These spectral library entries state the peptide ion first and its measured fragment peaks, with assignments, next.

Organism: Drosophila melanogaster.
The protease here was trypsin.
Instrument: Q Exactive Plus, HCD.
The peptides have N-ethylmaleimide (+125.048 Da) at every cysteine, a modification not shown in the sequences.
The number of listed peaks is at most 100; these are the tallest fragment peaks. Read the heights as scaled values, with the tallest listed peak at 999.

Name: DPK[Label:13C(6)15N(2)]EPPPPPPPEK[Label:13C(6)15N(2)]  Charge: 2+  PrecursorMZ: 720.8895
107.056; 18 / 107.060; 46 / 107.171; 20 / 110.072; 30 / 126.055; 19 / 129.103; 51 / 137.117; 239 y1-18 / 147.113; 24 / 155.127; 49 y1 / 159.092; 15 /
175.119; 26 / 185.092; 34 a2 / 185.128; 23 / 187.108; 22 / 195.077; 24 b2-18 / 195.113; 19 int. PP / 196.060; 18 / 201.126; 15 / 213.087; 68 b2 / 215.103; 43 /
219.137; 22 / 224.675; 24 / 227.102; 15 int. EP / 234.169; 294 int. PK[Label:13C(6)15N(2)] / 248.149; 61 / 262.086; 23 / 263.107; 33 / 266.160; 35 y2-18 / 286.140; 15 / 294.154; 32 /
298.155; 48 / 315.181; 17 / 323.217; 105 / 331.186; 55 b3-18 / 345.202; 91 / 347.217; 28 / 349.196; 219 b3 / 362.211; 29 / 363.212; 630 y3-18 / 375.169; 14 /
381.223; 36 y3 / 385.200; 15 b7(2+) / 385.223; 37 y7(2+) / 391.207; 26 / 433.749; 82 y8(2+) / 442.219; 32 / 444.225; 16 / 450.245; 26 a4 / 460.228; 187 b4-18 / 460.265; 34 y4-18 /
468.255; 20 / 476.218; 50 / 477.238; 35 / 478.240; 715 b4 / 478.275; 80 y4 / 482.274; 422 y9(2+) / 496.252; 37 / 546.797; 16 y10(2+) / 557.281; 14 b5-18 / 557.318; 16 y5-18 /
562.788; 45 / 563.290; 122 / 575.292; 19 b5 / 575.329; 250 y5 / 582.274; 17 / 612.825; 39 / 614.347; 15 / 614.849; 86 y11(2+) / 627.820; 103 / 654.372; 44 y6-18 /
656.326; 90 / 662.876; 82 / 663.376; 999 y12(2+) / 671.341; 16 / 672.382; 133 y6 / 690.282; 24 / 702.308; 48 / 703.424; 57 / 704.351; 79 / 710.859; 17 /
711.876; 24 / 712.831; 15 / 713.271; 51 / 751.423; 21 y7-18 / 754.369; 15 / 768.431; 33 / 769.434; 649 y7 / 866.487; 188 y8 / 946.448; 65 / 962.536; 30 /
963.539; 886 y9 / 997.454; 27 / 1012.457; 22 / 1017.484; 23 / 1074.569; 44 y10-18 / 1092.581; 156 y10 / 1108.490; 22 / 1125.570; 66 / 1126.502; 29 / 1228.693; 19 y11
Certainty: secure

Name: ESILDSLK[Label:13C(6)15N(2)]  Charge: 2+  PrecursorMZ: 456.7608
64.817; 16 / 69.071; 13 / 70.066; 40 / 72.082; 112 / 74.061; 10 / 84.045; 33 immonium E-18 / 84.082; 12 / 86.097; 999 immonium L/I / 86.124; 10 / 90.095; 32 /
97.065; 13 / 101.072; 10 / 102.055; 64 a1 / 110.072; 20 / 119.050; 11 / 120.081; 58 / 126.055; 35 / 128.107; 61 / 129.103; 175 / 136.076; 23 /
137.104; 39 / 137.117; 56 y1-18 / 143.118; 17 / 144.066; 19 / 147.113; 18 / 155.127; 144 y1 / 157.097; 31 / 171.077; 45 / 173.129; 27 int. SI-28 / 175.119; 19 /
183.149; 13 / 185.128; 16 / 185.165; 11 / 189.087; 32 a2 / 197.129; 16 / 199.071; 67 b2-18 / 199.144; 14 / 199.181; 35 int. IL-28 / 201.124; 36 int. SI / 203.066; 11 int. DS /
207.113; 49 / 215.139; 17 / 217.082; 30 b2 / 225.124; 86 / 227.176; 22 int. IL / 229.119; 21 int. LD / 233.165; 10 / 235.108; 19 / 243.134; 46 / 245.165; 20 /
253.119; 17 / 266.150; 36 / 268.211; 46 y2 / 271.129; 38 / 273.160; 10 / 284.160; 50 / 292.181; 19 y5(2+) / 294.145; 39 / 298.140; 14 int. LDS-18 / 312.155; 41 b3-18 /
316.150; 25 int. LDS / 348.723; 31 y6(2+) / 355.243; 98 y3 / 378.130; 16 / 397.245; 16 / 400.231; 14 / 415.280; 11 / 419.241; 13 / 425.240; 12 b4-18 / 432.219; 13 /
452.260; 18 y4-18 / 469.269; 14 / 470.271; 280 y4 / 478.271; 19 / 505.300; 11 / 530.308; 11 / 545.305; 34 / 565.344; 11 y5-18 / 582.352; 11 / 583.355; 312 y5 /
606.329; 21 / 641.410; 15 / 644.374; 34 / 645.333; 75 / 696.439; 68 y6 / 759.399; 18 / 783.471; 16 y7
Certainty: secure

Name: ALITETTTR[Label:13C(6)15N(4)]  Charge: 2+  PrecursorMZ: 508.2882
72.082; 37 / 74.061; 24 immonium T / 79.818; 35 / 84.045; 21 immonium E-18 / 84.082; 23 / 86.097; 999 immonium L/I / 88.040; 17 / 90.095; 20 / 92.382; 19 / 97.241; 11 /
101.072; 11 / 102.055; 25 immonium E / 110.072; 29 / 120.081; 13 / 126.055; 19 / 129.103; 73 / 130.087; 21 / 136.076; 41 / 137.104; 16 / 137.117; 38 /
142.123; 11 / 147.113; 41 / 155.127; 39 / 157.134; 526 a2 / 173.092; 15 / 175.119; 18 / 176.038; 10 / 185.129; 517 b2 / 187.144; 66 int. IT-28 / 197.129; 35 int. IT-18 /
199.071; 13 / 199.108; 20 / 199.181; 42 int. LI-28 / 203.103; 11 int. TT / 215.139; 113 int. IT / 217.134; 24 / 227.103; 22 / 227.176; 21 int. LI / 231.098; 14 int. TE / 234.145; 28 /
253.191; 33 / 256.175; 14 / 286.175; 19 y2 / 298.213; 73 b3 / 326.172; 12 / 347.229; 12 / 359.684; 17 y6(2+) / 381.250; 13 b4-18 / 387.223; 38 y3 / 395.228; 49 /
399.261; 32 b4 / 407.221; 66 y7-18(2+) / 416.226; 49 y7(2+) / 417.235; 13 / 463.764; 22 y8-18(2+) / 475.255; 17 / 480.316; 20 / 488.271; 138 y4 / 498.721; 11 / 499.279; 15 precursor-18(2+) /
499.715; 11 / 500.816; 20 / 505.160; 11 / 510.291; 12 b5-18 / 599.303; 20 y5-18 / 606.814; 11 / 616.313; 19 / 617.314; 251 y5 / 639.325; 15 / 674.333; 13 /
700.351; 26 y6-18 / 717.359; 36 / 718.361; 703 y6 / 728.344; 12 / 763.472; 24 / 789.400; 13 / 813.434; 29 b8-18 / 830.441; 23 / 831.445; 366 b8
Certainty: secure

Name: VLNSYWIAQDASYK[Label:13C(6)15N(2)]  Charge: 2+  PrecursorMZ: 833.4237
120.081; 178 / 129.103; 244 / 136.076; 379 immonium Y / 137.104; 96 / 137.117; 169 y1-18 / 147.113; 106 / 155.127; 130 y1 / 157.097; 77 / 159.092; 102 immonium W / 171.113; 80 /
175.119; 225 / 185.128; 238 / 185.165; 573 a2 / 187.108; 96 / 187.144; 83 / 199.181; 84 / 200.139; 128 / 202.082; 142 / 209.104; 91 / 211.144; 136 /
213.160; 408 b2 / 215.140; 114 / 228.135; 150 / 243.134; 83 / 244.093; 84 / 244.165; 73 / 254.150; 117 / 256.166; 407 / 285.135; 106 / 313.187; 80 int. IAQ /
318.191; 101 y2 / 325.188; 287 / 327.203; 193 b3 / 327.239; 132 / 332.161; 101 / 341.182; 108 / 343.198; 232 / 347.136; 96 int. NSY-18 / 355.069; 73 / 355.234; 90 /
365.146; 167 int. NSY / 365.230; 164 / 393.225; 364 / 396.225; 145 b4-18 / 405.224; 124 y3 / 414.234; 141 b4 / 414.270; 86 / 424.255; 117 / 442.266; 114 / 445.247; 78 /
464.213; 90 / 474.304; 120 / 476.260; 111 y4 / 478.315; 125 / 479.307; 118 / 485.257; 147 / 506.309; 235 / 531.295; 82 / 549.304; 100 a5 / 555.231; 84 /
559.285; 90 b5-18 / 577.304; 75 b5 / 589.333; 114 / 591.287; 162 y5 / 596.338; 87 / 611.828; 456 / 620.343; 98 / 626.324; 184 / 655.344; 198 / 695.411; 151 /
703.051; 117 / 703.384; 74 / 705.373; 391 / 711.353; 95 / 719.343; 203 y6 / 740.891; 204 / 746.355; 76 b6-17 / 763.375; 98 b6 / 790.382; 828 y7 / 816.509; 323 /
817.448; 89 / 823.948; 111 / 824.446; 167 / 877.477; 112 / 903.467; 672 y8 / 905.514; 181 / 916.516; 120 / 969.508; 637 / 985.405; 108 / 1027.469; 92 /
1089.547; 999 y9 / 1158.651; 208 / 1159.592; 456 / 1222.651; 632 / 1245.682; 91 / 1252.615; 310 y10 / 1272.683; 262 / 1309.681; 323 / 1339.642; 224 y11 / 1453.685; 323 y12
Certainty: secure

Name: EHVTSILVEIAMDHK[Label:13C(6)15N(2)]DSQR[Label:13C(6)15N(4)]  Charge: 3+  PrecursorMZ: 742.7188
173.129; 43 int. VT-28 / 175.119; 66 / 185.128; 108 y1 / 199.181; 61 int. IL-28 / 201.123; 101 int. VT / 204.134; 45 / 212.103; 67 / 215.139; 52 / 221.104; 186 / 227.176; 75 int. IL /
229.119; 77 int. VE / 233.132; 52 / 233.165; 124 / 237.135; 40 int. HV / 239.114; 49 a2 / 244.166; 50 / 249.099; 661 b2-18 / 250.083; 75 / 261.127; 49 / 261.160; 69 /
267.109; 751 b2 / 272.172; 74 / 299.062; 76 / 320.173; 53 / 324.665; 53 / 333.670; 116 / 342.203; 68 int. LVE / 348.167; 219 b3-18 / 360.200; 46 / 366.178; 505 b3 /
374.211; 70 / 383.193; 51 y3-17 / 390.212; 53 / 394.711; 199 y6(2+) / 400.218; 177 y3 / 411.188; 71 / 415.256; 47 int. TSIL / 425.730; 80 / 449.215; 99 b4-18 / 467.225; 56 b4 /
473.285; 51 / 498.809; 94 / 500.225; 45 / 515.246; 88 y4 / 517.745; 41 y8(2+) / 518.235; 64 / 536.246; 45 b5-18 / 553.263; 45 y9(2+) / 575.251; 41 / 586.369; 90 /
609.805; 80 y10(2+) / 631.320; 70 / 649.331; 73 b6-18 / 651.354; 89 y5 / 674.326; 91 y11(2+) / 699.702; 187 y18(3+) / 723.860; 144 y12(2+) / 725.034; 45 / 730.709; 136 / 733.370; 47 /
733.863; 56 / 736.382; 104 / 736.713; 840 precursor-18(3+) / 738.038; 111 / 762.417; 48 b7-18 / 780.403; 331 y13(2+) / 788.414; 195 y6 / 795.411; 62 / 796.413; 81 / 836.944; 137 y14(2+) /
852.483; 75 / 880.461; 303 y15(2+) / 882.405; 51 / 903.442; 153 y7 / 908.499; 45 / 909.501; 63 / 921.979; 109 y16-18(2+) / 930.484; 134 / 930.985; 999 y16(2+) / 963.453; 54 /
971.515; 102 y17-18(2+) / 980.019; 70 / 980.520; 780 y17(2+) / 990.503; 58 / 1008.538; 74 b9 / 1034.481; 151 y8 / 1047.498; 62 / 1048.500; 64 / 1072.567; 50 / 1091.540; 45 /
1104.510; 44 / 1105.518; 206 y9 / 1110.524; 75 / 1161.548; 41 / 1218.602; 89 y10 / 1223.601; 76 / 1224.588; 88 / 1347.643; 158 y11 / 1379.646; 44 / 1446.711; 88 y12
Certainty: secure